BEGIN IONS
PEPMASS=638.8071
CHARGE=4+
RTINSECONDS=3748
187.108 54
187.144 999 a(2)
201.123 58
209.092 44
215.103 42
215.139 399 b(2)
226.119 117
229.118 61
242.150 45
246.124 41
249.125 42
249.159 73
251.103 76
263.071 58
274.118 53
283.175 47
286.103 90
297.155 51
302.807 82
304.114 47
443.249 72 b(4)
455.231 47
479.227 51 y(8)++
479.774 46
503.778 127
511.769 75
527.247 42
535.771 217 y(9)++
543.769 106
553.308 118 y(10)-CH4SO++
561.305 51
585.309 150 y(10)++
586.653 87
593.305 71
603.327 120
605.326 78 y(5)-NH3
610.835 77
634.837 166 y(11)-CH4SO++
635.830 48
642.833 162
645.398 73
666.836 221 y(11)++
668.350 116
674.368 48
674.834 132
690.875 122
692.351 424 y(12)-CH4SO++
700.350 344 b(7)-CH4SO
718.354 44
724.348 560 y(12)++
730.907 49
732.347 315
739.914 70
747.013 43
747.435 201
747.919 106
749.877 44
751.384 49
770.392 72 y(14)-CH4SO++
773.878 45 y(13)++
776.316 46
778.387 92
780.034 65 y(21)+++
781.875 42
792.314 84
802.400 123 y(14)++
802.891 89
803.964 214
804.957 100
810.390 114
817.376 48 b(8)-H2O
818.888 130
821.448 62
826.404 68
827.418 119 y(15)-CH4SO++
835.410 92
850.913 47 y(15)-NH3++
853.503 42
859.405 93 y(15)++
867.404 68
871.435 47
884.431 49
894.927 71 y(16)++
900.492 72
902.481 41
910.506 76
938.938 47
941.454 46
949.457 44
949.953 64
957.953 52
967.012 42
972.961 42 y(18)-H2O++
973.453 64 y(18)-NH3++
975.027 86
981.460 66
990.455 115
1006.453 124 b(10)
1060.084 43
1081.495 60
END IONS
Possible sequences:
1. TIIDM[+15.9949]SSANGVDYVIM[+15.9949]GMPHRGR 0.50
2. TIIDM[+15.9949]SSANGVDYVIMGM[+15.9949]PHRGR 0.50
Localization is not certain.
Protein: 2-oxoglutarate dehydrogenase complex component E1 (Ogdh, Q60597); Protein positions: 292-314

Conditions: Sampled organism(s): Mus musculus. The sample: strain: NRAS-mutated mouse melanoma cells; material: cultured melanoma cells; medium: HAM F-12 with 10% fetal bovine serum; extract: anti-ARAF immunoprecipitation, on-bead tryptic digest. Enzyme used for proteolysis: trypsin. Mass spectrometer: Q Exactive HF-X. Fragmentation method: HCD.